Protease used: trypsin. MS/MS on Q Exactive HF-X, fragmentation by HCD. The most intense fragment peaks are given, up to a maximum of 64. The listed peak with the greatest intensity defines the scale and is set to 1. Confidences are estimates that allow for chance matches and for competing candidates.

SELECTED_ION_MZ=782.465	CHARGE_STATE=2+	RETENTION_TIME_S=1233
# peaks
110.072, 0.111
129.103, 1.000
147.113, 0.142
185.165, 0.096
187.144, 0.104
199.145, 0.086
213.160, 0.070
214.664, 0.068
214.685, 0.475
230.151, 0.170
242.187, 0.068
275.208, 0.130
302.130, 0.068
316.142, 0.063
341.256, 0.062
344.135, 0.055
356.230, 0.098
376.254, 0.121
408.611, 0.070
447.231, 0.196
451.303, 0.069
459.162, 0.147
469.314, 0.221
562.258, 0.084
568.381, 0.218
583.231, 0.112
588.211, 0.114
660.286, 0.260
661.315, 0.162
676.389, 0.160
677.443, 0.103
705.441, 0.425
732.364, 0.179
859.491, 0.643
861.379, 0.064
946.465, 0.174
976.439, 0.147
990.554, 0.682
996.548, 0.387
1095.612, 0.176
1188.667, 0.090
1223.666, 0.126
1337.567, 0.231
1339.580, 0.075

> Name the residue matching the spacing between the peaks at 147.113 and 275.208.
The residue mass of lysine (K) is 128.095, which matches the gap of 128.095.

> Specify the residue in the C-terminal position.
Residue: lysine (K).

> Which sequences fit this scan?
VLKQVHPETGVTKK (high, 99%)

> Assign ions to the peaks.
y1	147.113
y2	275.208
y3	376.254
y8	859.491
y9	996.548
y10	1095.612
y11	1223.666
y12^2	676.389
b2	213.160
b3	341.256
b4	469.314
b5	568.381
b6	705.441
b11	1188.667
y1-H2O	129.103
b4-H2O	451.303
a2	185.165
a6	677.443
int. KQV	356.230
H immonium	110.072

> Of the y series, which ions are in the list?
y1, y2, y3, y8, y9, y10, y11 and y12.

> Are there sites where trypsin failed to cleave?
Cleavage was missed after K3 and K13, for a total of 2.